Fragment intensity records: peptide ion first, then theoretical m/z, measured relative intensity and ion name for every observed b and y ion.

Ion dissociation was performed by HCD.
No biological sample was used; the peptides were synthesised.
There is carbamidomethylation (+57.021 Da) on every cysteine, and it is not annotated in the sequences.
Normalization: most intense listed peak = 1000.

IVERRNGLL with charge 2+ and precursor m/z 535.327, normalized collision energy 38
```
• {132.102, 65} = y1
• {213.160, 81} = b2
• {245.186, 15} = y2
• {327.706, 49} = b5++
• {364.730, 203} = y6++
• {384.727, 36} = b6++
• {413.238, 37} = b7++
• {429.251, 16} = y7++
• {469.780, 42} = b8++
• {478.785, 1000} = y8++
• {498.303, 11} = b4
• {572.352, 41} = y5
• {654.405, 10} = b5
• {857.495, 13} = y7
• {956.564, 15} = y8
```

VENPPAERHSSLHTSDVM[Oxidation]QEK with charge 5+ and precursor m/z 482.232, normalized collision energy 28
```
• {147.113, 305} = y1
• {229.118, 806} = b2
• {276.128, 80} = y4++
• {325.663, 78} = y5++
• {343.161, 200} = b3
• {404.214, 141} = y3
• {430.871, 378} = y11+++
• {440.214, 107} = b4
• {548.269, 127} = b15+++
• {551.249, 297} = y4
• {586.612, 279} = b16+++
• {600.616, 121} = y15+++
• {624.295, 291} = y16+++
• {656.646, 1000} = y17+++
• {688.997, 738} = y18+++
• {689.319, 797} = y12++
• {765.345, 425} = y6
• {852.377, 145} = y7
```

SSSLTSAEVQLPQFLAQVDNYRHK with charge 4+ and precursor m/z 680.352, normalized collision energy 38
```
• {147.113, 185} = y1
• {175.071, 200} = b2
• {262.103, 55} = b3
• {284.172, 188} = y2
• {302.172, 91} = y4++
• {359.193, 37} = y5++
• {375.187, 43} = b4
• {440.273, 113} = y3
• {466.241, 59} = y7++
• {476.235, 134} = b5
• {530.270, 46} = y8++
• {539.283, 154} = y13+++
• {563.267, 40} = b6
• {565.789, 121} = y9++
• {603.336, 121} = y4
• {622.331, 103} = y10++
• {634.304, 59} = b7
• {695.865, 298} = y11++
• {717.379, 397} = y5
• {719.380, 41} = y18+++
• {759.894, 125} = y12++
• {763.347, 210} = b8
• {808.421, 1000} = y13++
• {832.406, 411} = y6
• {862.415, 96} = b9
• {864.963, 116} = y14++
• {931.474, 364} = y7
• {1059.533, 280} = y8
• {1130.570, 531} = y9
• {1243.654, 268} = y10
• {1390.723, 297} = y11
• {1518.781, 45} = y12
• {1615.834, 102} = y13
```

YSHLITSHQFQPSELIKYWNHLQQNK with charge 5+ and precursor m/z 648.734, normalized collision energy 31
```
• {147.113, 303} = y1
• {251.103, 246} = b2
• {261.156, 295} = y2
• {315.682, 40} = y5++
• {384.212, 282} = y6++
• {388.162, 856} = b3
• {389.214, 262} = y3
• {441.233, 85} = y7++
• {448.223, 139} = b11+++
• {453.570, 162} = y10+++
• {470.238, 292} = b8++
• {491.265, 258} = y11+++
• {501.246, 525} = b4
• {517.273, 562} = y4
• {528.960, 179} = y12+++
• {534.267, 807} = b9++
• {534.273, 807} = y8++
• {590.293, 213} = b15+++
• {607.801, 438} = b10++
• {614.330, 254} = b5
• {615.804, 718} = y9++
• {627.988, 137} = b16+++
• {630.357, 621} = y5
• {633.336, 737} = y15+++
• {670.686, 404} = b17+++
• {671.831, 1000} = b11++
• {679.852, 903} = y10++
• {715.377, 155} = b6
• {720.357, 101} = b12++
• {725.041, 68} = b18+++
• {725.044, 68} = y17+++
• {736.394, 405} = y11++
• {763.873, 122} = b13++
• {767.416, 236} = y6
• {792.936, 178} = y12++
• {802.409, 150} = b7
• {813.417, 94} = y19+++
• {828.394, 311} = b14++
• {842.428, 227} = y20+++
• {857.457, 207} = y13++
• {881.459, 176} = y7
• {884.936, 125} = b15++
• {900.973, 184} = y14++
• {939.468, 150} = b8
• {941.478, 259} = b16++
• {949.500, 758} = y15++
• {1005.526, 90} = b17++
• {1067.527, 191} = b9
• {1067.538, 191} = y8
• {1214.595, 81} = b10
• {1230.601, 141} = y9
• {1342.654, 168} = b11
• {1358.696, 70} = y10
```

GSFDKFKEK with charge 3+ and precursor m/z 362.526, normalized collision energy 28
```
• {145.061, 243} = b2
• {147.113, 177} = y1
• {202.629, 10} = y3++
• {268.129, 5} = b5++
• {276.155, 148} = y2
• {292.129, 3} = b3
• {340.211, 290} = y5++
• {397.724, 757} = y6++
• {404.250, 162} = y3
• {407.156, 7} = b4
• {470.232, 30} = b8++
• {471.258, 1000} = y7++
• {514.774, 136} = y8++
• {551.319, 364} = y4
• {679.414, 157} = y5
• {682.320, 5} = b6
• {794.441, 163} = y6
```

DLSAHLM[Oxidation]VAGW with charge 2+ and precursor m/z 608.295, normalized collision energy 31
```
• {205.097, 722} = y1
• {229.118, 87} = b2
• {262.119, 1000} = y2
• {316.150, 13} = b3
• {319.169, 4} = b6++
• {333.156, 87} = y3
• {392.687, 107} = b7++
• {432.224, 27} = y4
• {442.221, 31} = b8++
• {477.739, 9} = b9++
• {524.246, 156} = b5
• {579.260, 4} = y5
• {637.330, 222} = b6
• {784.366, 444} = b7
• {829.403, 9} = y7
• {883.434, 332} = b8
• {900.440, 10} = y8
• {954.471, 315} = b9
• {987.472, 46} = y9
• {1011.493, 206} = b10
```

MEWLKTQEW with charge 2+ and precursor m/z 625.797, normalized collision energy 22
```
• {205.097, 687} = y1
• {261.090, 721} = b2
• {334.140, 86} = y2
• {447.170, 319} = b3
• {459.231, 32} = b7++
• {495.756, 268} = y7++
• {560.254, 169} = b4
• {563.246, 76} = y4
• {688.349, 41} = b5
• {691.341, 453} = y5
• {789.396, 34} = b6
• {804.425, 396} = y6
• {917.455, 145} = b7
• {990.504, 1000} = y7
• {1119.547, 136} = y8
```

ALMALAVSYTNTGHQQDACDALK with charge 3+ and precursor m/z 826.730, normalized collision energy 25
```
• {147.113, 39} = y1
• {185.128, 255} = b2
• {260.197, 45} = y2
• {316.169, 419} = b3
• {331.234, 66} = y3
• {387.206, 524} = b4
• {446.261, 16} = y4
• {500.290, 200} = b5
• {571.327, 235} = b6
• {593.269, 17} = y10++
• {606.292, 28} = y5
• {621.780, 33} = y11++
• {670.396, 96} = b7
• {672.304, 34} = y12++
• {677.329, 80} = y6
• {729.326, 76} = y13++
• {757.428, 32} = b8
• {779.849, 188} = y14++
• {792.356, 26} = y7
• {861.381, 310} = y15++
• {904.897, 952} = y16++
• {920.414, 27} = y8
• {954.431, 774} = y17++
• {989.950, 1000} = y18++
• {1046.492, 430} = y19++
• {1048.473, 45} = y9
• {1082.010, 331} = y20++
• {1147.531, 175} = y21++
• {1185.532, 17} = y10
• {1242.553, 39} = y11
• {1343.601, 24} = y12
• {1457.644, 12} = y13
• {1558.691, 16} = y14
```

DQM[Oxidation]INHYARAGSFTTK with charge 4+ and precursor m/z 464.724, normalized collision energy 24
```
• {147.113, 50} = y1
• {244.093, 148} = b2
• {248.160, 14} = y2
• {378.161, 18} = b6++
• {391.128, 31} = b3
• {413.547, 38} = y11+++
• {451.562, 144} = y12+++
• {469.756, 88} = y9++
• {489.256, 224} = y13+++
• {538.268, 1000} = y14+++
• {551.288, 121} = y10++
• {580.954, 52} = y15+++
• {619.817, 51} = y11++
• {640.330, 28} = y6
• {676.839, 44} = y12++
• {733.381, 19} = y13++
• {754.341, 14} = b13++
• {804.865, 12} = b14++
```

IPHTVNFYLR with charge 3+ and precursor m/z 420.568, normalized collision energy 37
```
• {175.119, 908} = y1
• {211.144, 34} = b2
• {226.137, 21} = y3++
• {288.203, 1000} = y2
• {348.203, 151} = b3
• {405.219, 46} = b7++
• {406.227, 19} = y6++
• {449.251, 109} = b4
• {451.266, 869} = y3
• {525.280, 53} = y8++
• {548.319, 39} = b5
• {598.335, 413} = y4
• {662.362, 90} = b6
• {712.378, 282} = y5
• {809.430, 18} = b7
• {811.446, 228} = y6
• {912.494, 537} = y7
• {1049.553, 61} = y8
```

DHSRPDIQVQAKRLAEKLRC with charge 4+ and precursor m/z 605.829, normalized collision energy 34
```
• {127.050, 11} = b2++
• {179.048, 1000} = y1
• {248.617, 63} = b4++
• {253.093, 779} = b2
• {297.143, 120} = b5++
• {335.150, 42} = y2
• {340.125, 40} = b3
• {354.657, 713} = b6++
• {411.199, 127} = b7++
• {448.234, 309} = y3
• {475.228, 667} = b8++
• {491.289, 103} = y12+++
• {496.226, 66} = b4
• {511.274, 49} = b13+++
• {523.300, 52} = y8++
• {524.762, 96} = b9++
• {533.975, 38} = y13+++
• {571.670, 42} = y14+++
• {576.329, 96} = y4
• {587.348, 153} = y9++
• {622.866, 379} = y10++
• {642.363, 28} = y16+++
• {658.361, 32} = b17+++
• {686.896, 691} = y11++
• {694.397, 66} = y17+++
• {705.371, 43} = y5
• {708.306, 142} = b6
• {723.408, 960} = y18+++
• {736.430, 610} = y12++
• {776.408, 39} = y6
• {800.459, 187} = y13++
• {821.390, 133} = b7
• {857.001, 124} = y14++
• {889.492, 45} = y7
• {949.449, 102} = b8
• {963.041, 44} = y16++
```

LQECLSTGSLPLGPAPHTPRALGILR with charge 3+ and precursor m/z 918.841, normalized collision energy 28
```
• {175.119, 100} = y1
• {242.150, 485} = b2
• {371.193, 237} = b3
• {448.295, 53} = y8++
• {498.819, 37} = y9++
• {531.223, 154} = b4
• {615.875, 151} = y11++
• {644.307, 98} = b5
• {699.920, 64} = y13++
• {728.431, 188} = y14++
• {731.339, 34} = b6
• {784.973, 27} = y15++
• {832.387, 24} = b7
• {833.499, 1000} = y16++
• {890.041, 170} = y17++
• {933.557, 150} = y18++
• {962.068, 404} = y19++
• {976.440, 21} = b9
• {1012.592, 271} = y20++
• {1056.108, 572} = y21++
• {1089.525, 37} = b10
• {1112.650, 158} = y22++
• {1192.665, 135} = y23++
• {1257.187, 141} = y24++
```